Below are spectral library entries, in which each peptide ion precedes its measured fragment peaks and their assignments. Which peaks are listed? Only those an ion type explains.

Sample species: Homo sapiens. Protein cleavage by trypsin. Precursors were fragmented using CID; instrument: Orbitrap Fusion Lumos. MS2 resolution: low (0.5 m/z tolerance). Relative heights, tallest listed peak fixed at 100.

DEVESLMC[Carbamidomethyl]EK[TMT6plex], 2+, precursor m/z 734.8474
245.1 7 b2
344.2 9 b3
376.3 40 y1
445.2 3 a4
473.3 13 b4
505.4 35 y2
542.3 5 b5-H2O
560.3 8 b5
563.3 11 y7^2
612.9 20 y8^2
645.3 3 a6
647.4 3 y3-H2O
655.4 32 b6-H2O
665.4 88 y3
673.4 28 b6
725.9 14 p-H2O^2
778.4 3 y4-H2O
786.4 12 b7-H2O
796.4 100 y4
797.6 2 y4+i
804.5 35 b7
909.5 21 y5
946.4 5 b8-H2O
964.5 15 b8
978.6 2 y6-H2O
996.6 44 y6
1075.4 5 b9-H2O
1093.5 24 b9
1125.6 16 y7
ID confidence: 99%